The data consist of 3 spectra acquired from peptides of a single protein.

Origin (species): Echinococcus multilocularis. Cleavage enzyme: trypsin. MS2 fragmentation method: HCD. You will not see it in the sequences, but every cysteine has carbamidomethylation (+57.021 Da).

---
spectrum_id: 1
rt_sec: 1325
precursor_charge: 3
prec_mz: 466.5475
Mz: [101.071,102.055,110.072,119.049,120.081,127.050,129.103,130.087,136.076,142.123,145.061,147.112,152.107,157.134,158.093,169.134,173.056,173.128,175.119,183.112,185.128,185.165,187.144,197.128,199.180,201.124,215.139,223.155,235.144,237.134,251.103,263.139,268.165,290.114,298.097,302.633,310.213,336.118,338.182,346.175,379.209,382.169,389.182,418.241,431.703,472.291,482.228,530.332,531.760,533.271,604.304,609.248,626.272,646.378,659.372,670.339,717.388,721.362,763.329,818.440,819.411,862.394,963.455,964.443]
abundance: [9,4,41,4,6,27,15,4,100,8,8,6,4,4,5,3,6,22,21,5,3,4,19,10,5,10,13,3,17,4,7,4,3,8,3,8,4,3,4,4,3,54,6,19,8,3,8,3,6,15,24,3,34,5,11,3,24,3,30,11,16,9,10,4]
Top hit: GDYVTVHCSGFR
P(correct): 99%
Alternative assignments: none
Peak annotations:
y1	175.119
y3	379.209
y5	626.272
y6	763.329
y6++	382.169
y7	862.394
y7++	431.703
y8	963.455
y8++	482.228
y9++	531.760
b2	173.056
b3	336.118
y1-NH3	158.093
y5-NH3	609.248
a2	145.061
internal VT-CO	173.128
internal VT-H2O	183.112
internal VT	201.124
internal YV-CO	235.144
internal VH	237.134
internal YV	263.139
internal HC	298.097
internal TVH	338.182
immonium H	110.072
immonium F	120.081
immonium Y	136.076

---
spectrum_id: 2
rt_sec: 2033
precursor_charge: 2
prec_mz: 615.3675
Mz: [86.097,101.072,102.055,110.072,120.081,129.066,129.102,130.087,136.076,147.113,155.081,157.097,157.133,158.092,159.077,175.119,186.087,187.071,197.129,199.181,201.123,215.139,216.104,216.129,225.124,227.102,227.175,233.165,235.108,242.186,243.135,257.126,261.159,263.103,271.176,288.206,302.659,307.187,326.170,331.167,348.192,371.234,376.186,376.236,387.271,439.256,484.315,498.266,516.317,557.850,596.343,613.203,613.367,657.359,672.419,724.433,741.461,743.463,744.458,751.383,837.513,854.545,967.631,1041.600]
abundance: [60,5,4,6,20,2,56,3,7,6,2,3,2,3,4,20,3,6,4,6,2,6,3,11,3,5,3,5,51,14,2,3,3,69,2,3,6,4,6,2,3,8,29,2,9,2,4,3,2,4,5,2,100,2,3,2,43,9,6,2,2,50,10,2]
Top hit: DFILKPEVLR
P(correct): 99%
Alternative assignments: none
Peak annotations:
y1	175.119
y2	288.206
y3	387.271
y4	516.317
y5	613.367
y5++	307.187
y6	741.461
y6++	371.234
y7	854.545
y8	967.631
y8++	484.315
y9++	557.850
b2	263.103
b3	376.186
y1-NH3	158.092
y2-NH3	271.176
y5-NH3	596.343
y6-NH3	724.433
y7-NH3	837.513
a2	235.108
a3	348.192
internal IL-CO	199.181
internal PE	227.102
internal IL	227.175
internal FI-CO	233.165
internal LK	242.186
internal FI	261.159
internal PEV	326.170
internal PEVL	439.256
immonium L/I	86.097
immonium E	102.055
immonium F	120.081

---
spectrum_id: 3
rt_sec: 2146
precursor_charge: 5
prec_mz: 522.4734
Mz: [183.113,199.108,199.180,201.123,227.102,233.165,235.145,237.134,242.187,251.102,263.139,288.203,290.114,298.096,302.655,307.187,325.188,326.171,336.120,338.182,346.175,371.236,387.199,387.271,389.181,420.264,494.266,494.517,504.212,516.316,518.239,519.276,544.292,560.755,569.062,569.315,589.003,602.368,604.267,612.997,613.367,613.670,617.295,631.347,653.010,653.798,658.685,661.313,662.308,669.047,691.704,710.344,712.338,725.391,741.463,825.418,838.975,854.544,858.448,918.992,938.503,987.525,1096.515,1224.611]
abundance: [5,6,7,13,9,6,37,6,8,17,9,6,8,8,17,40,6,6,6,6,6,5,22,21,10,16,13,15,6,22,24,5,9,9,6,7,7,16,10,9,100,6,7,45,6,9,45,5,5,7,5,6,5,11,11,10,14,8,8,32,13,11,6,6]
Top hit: GDYVTVHCSGFRDFILKPEVLR
P(correct): 99%
Alternative assignments: none
Peak annotations:
y2	288.203
y3	387.271
y4	516.316
y5	613.367
y5++	307.187
y6	741.463
y6++	371.236
y7	854.544
y14++	838.975
y15++	918.992
y15+++	612.997
y16++	987.525
y16+++	658.685
y17+++	691.704
y18+++	725.391
b3	336.120
b6-H2O	617.295
internal VT-H2O	183.113
internal PE-CO	199.108
internal VT	201.123
internal PE	227.102
internal YV-CO	235.145
internal VH	237.134
internal LK	242.187
internal YV	263.139
internal HC	298.096
internal PEV	326.171
internal TVH	338.182

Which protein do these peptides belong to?
RNA helicase (EmuJ_000546900, A0A068Y0Y7).

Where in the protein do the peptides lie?
GDYVTVHCSGFR (35-46), GDYVTVHCSGFRDFILKPEVLR (35-56), DFILKPEVLR (47-56).

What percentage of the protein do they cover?
Out of 426 residues, 22; that is 5%.